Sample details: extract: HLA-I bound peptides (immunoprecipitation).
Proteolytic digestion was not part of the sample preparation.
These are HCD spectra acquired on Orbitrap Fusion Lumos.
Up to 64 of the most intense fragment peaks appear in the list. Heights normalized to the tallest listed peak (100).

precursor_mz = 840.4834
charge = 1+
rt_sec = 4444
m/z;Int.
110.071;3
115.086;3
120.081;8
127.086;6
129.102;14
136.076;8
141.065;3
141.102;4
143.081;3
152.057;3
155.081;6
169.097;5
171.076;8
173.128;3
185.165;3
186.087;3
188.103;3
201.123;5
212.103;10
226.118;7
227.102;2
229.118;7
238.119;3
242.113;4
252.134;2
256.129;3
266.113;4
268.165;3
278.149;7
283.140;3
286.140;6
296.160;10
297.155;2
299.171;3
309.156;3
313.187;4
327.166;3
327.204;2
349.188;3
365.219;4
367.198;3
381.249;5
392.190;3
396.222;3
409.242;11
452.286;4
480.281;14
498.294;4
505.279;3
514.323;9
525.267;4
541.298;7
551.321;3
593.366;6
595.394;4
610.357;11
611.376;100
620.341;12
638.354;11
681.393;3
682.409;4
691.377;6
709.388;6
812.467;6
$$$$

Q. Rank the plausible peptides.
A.
1) GTAPPTLAL | very strong, 99%

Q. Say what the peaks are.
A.
internal PPT-H2O: 278.149
internal PPT: 296.160
a4: 299.171
b4-H2O: 309.156
b4: 327.166
internal TAPP: 367.198
internal PPTL: 409.242
internal PPTLA: 480.281
y5: 514.323
b6: 525.267
y6-H2O: 593.366
a7: 610.357
y6: 611.376
b7-H2O: 620.341
b7: 638.354
a8: 681.393
y7: 682.409
b8-H2O: 691.377
b8: 709.388

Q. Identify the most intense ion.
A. At m/z 611.376: y6, corresponding to the last 6 residues (PPTLAL), charge 1+.

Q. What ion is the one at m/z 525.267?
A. Ion b6 is the peak at m/z 525.267: the first 6 residues (GTAPPT), charge 1+.